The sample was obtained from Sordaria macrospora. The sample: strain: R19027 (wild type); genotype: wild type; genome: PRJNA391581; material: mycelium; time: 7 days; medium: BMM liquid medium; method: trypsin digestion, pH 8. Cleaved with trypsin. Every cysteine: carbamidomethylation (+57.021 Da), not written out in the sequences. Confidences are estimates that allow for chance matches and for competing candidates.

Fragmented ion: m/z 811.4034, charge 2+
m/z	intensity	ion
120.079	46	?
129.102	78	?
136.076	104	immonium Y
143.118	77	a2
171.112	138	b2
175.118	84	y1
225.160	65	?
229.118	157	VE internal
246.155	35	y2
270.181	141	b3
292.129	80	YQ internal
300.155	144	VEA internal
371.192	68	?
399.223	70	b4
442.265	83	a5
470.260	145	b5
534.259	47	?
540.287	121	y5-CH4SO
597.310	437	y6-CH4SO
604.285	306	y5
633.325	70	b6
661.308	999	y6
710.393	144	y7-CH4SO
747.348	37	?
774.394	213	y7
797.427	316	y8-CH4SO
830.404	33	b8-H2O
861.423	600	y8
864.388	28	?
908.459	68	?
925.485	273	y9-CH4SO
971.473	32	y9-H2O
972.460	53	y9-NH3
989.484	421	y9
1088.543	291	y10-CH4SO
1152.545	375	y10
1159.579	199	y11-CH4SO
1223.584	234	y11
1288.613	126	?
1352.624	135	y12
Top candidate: GLVEAYQSIGPNM[+15.9949]AR (0.99)
Modifications: oxidation on M13; Formula: C69H112N20O23S; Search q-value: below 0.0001; Measured neutral mass: 1620.792 Da; Order not shown by the fragments: G1-L2, P11-M13